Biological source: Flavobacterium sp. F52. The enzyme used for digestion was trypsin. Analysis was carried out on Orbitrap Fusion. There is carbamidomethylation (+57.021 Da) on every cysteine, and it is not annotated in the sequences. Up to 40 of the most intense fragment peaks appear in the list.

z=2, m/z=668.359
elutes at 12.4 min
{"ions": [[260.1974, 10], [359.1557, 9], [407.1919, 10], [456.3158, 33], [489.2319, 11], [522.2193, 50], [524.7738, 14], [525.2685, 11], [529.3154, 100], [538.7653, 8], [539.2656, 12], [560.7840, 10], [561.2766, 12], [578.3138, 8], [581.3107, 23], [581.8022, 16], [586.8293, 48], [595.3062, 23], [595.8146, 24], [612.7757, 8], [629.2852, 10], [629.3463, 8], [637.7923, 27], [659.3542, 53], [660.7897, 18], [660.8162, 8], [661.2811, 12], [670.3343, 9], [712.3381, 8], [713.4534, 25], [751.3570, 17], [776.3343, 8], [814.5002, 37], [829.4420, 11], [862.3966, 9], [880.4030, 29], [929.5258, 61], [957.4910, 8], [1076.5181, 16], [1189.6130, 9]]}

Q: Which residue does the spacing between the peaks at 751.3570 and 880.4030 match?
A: Delta = 129.0460; match: glutamate (E) (residue mass 129.0426).

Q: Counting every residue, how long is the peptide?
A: Number of residues: 11.

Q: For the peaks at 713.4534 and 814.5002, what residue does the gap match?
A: The peaks are 101.0468 apart, matching threonine (T) with residue mass 101.0477.

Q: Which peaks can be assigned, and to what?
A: 260.1974 [y2 +IK]; 456.3158 [y4 +PV]; 713.4534 [y6 +KE]; 814.5002 [y7 +T]; 929.5258 [y8 +D]; 529.3154 [y9^2 +K]; 586.8293 [y10^2 +D]; 407.1919 [b3 +YDK]; 522.2193 [b4 +D]; 751.3570 [b6 +TK]; 880.4030 [b7 +E]; 489.2319 [b8^2 +P]; 1076.5181 [b9 +V]; 538.7653 [b9^2]; 1189.6130 [b10 +I]; 595.3062 [b10^2]; 578.3138 [y10-17^2]; 862.3966 [b7-18]; 659.3542 [precursor-18^2]; 359.1557 [internal DKD]

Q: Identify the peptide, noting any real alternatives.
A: YDKDTKEPVIK
Probability: 0.99

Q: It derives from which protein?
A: Small ribosomal subunit protein uS8 (rpsH, A0A1G5J7I5, Flavobacterium anhuiense), residues 85 to 95.

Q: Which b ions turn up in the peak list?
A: b3, b4, b6, b7, b8, b9 and b10.

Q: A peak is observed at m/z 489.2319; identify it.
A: The peak at m/z 489.2319 belongs to b8^2, i.e. the first 8 residues (YDKDTKEP), charge 2+.